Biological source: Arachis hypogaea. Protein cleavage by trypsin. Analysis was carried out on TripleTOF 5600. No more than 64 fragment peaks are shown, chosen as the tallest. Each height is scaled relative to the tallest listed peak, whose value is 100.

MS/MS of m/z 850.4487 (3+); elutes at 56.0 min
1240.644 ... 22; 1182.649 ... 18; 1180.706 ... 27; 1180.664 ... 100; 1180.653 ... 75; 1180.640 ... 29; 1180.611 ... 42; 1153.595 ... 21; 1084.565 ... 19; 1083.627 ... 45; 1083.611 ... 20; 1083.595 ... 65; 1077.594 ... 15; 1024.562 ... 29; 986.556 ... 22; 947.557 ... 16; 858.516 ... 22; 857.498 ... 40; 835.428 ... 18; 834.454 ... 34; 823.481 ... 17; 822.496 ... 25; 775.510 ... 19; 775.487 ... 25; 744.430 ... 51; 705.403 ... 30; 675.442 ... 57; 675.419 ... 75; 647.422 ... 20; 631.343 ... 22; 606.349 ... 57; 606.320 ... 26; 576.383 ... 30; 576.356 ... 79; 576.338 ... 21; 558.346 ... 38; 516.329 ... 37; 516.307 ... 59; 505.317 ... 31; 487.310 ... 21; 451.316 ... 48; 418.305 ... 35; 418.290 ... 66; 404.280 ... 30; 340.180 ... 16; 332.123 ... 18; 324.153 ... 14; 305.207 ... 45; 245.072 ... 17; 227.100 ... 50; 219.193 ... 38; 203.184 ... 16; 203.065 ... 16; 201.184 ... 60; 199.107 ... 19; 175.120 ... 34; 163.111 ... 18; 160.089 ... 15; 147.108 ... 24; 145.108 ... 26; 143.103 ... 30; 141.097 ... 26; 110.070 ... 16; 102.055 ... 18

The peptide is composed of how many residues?
20 residues long.

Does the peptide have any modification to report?
Yes. Mods: an iTRAQ 8-plex tag on the N-terminus.

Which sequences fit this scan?
[+304.2054]-ISAVFSDESEPPEILDEVLR
Certainty: very strong

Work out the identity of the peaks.
102.06 Imm-E, 175.12 y1, 324.15 int(EPP), 418.29 b1, 487.31 b2-H2O, 516.31 y4, 558.35 b3-H2O, 576.36 b3, 631.34 y5, 675.44 b4, 744.43 y6, 822.50 b5, 857.50 y7, 986.56 y8, 1024.56 b7, 1083.61 y9, 1153.60 b8, 1180.65 y10, 1240.64 b9

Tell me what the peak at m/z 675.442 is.
m/z 675.442 is b4: the first 4 residues (ISAV), charge 1+.

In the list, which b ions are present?
b1, b3, b4, b5, b7, b8 and b9.

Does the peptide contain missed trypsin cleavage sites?
None present.

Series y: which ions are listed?
y1, y4, y5, y6, y7, y8, y9 and y10.